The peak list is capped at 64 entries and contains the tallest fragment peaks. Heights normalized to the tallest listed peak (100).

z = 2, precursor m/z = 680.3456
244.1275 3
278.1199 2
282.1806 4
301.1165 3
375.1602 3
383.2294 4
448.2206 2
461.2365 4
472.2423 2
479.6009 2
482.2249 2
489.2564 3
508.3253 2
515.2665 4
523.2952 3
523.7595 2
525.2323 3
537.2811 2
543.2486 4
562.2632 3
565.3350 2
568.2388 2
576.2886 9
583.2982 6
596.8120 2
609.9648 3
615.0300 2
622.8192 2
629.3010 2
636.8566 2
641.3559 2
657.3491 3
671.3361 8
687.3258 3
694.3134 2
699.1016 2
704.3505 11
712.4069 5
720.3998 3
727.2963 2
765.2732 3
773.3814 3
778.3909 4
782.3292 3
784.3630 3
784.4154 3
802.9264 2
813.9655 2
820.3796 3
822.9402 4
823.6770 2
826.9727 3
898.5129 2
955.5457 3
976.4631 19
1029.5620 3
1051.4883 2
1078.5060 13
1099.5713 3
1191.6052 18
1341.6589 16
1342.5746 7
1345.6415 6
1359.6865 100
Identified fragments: y3 +QWR at 489.2564 | y4 +S at 576.2886 | y5 +Q at 704.3505 | y8 +TC[Carbamidomethyl]I at 1078.5060 | y9 +I at 1191.6052 | b3 +PAI at 282.1806 | b4 +T at 383.2294 | b7 +C[Carbamidomethyl]IQ at 784.4154 | y5-NH3 at 687.3258 | y10-H2O++ at 622.8192 | precursor-H2O++ at 671.3361 | precursor at 1359.6865
Peptide: PAITC[Carbamidomethyl]IQSQWR (99%)
Mods: carbamidomethylation on C5
Error: +0.1 ppm
Share of listed intensity explained: 49%
Taxon: Mus musculus
Observed mass: 1358.677 Da
Termini: one end was not made by the enzyme
Order not fixed by the main ion series: P1-A2, C5-I6, Q9-R11

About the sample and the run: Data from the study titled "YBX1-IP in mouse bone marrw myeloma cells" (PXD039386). Sample organism: Mus musculus. Sample details: material: bone marrow myeloma cells; treatment: immunoprecipitation with anti-YBX1 antibody; extract: YBX1 immunoprecipitate, in-gel trypsin digest. The enzyme used for digestion was trypsin. MS2 spectra: CID, acquired on Q Exactive HF.